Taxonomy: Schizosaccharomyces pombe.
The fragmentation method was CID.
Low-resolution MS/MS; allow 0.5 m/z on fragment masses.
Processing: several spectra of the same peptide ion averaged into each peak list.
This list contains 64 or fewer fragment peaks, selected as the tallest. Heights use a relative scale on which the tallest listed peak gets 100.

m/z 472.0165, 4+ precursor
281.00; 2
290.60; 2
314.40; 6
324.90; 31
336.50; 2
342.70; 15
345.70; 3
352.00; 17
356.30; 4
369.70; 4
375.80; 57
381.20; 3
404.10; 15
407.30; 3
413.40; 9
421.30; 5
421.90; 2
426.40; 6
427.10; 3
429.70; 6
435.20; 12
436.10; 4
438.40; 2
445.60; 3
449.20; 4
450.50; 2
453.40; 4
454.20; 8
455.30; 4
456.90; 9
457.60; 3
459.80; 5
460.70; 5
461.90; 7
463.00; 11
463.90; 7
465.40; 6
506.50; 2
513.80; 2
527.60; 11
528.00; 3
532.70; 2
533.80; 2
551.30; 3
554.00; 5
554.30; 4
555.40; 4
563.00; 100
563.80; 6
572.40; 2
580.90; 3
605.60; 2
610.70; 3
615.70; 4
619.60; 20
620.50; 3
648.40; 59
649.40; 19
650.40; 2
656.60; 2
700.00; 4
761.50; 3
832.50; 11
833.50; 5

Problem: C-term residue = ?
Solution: That is lysine (K).

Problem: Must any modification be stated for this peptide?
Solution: No modification to report.

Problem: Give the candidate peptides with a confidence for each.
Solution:
  HVHLSASHAIAIPLQYK (confidence 0.99)

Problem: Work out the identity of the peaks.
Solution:
- 551.30: y4
- 648.40: y5
- 324.90: y5^2
- 761.50: y6
- 832.50: y7
- 435.20: b8^2
- 527.60: b10^2
- 352.00: b10^3
- 563.00: b11^2
- 375.80: b11^3
- 619.60: b12^2
- 413.40: b12^3
- 649.40: y5 M+1
- 833.50: y7 M+1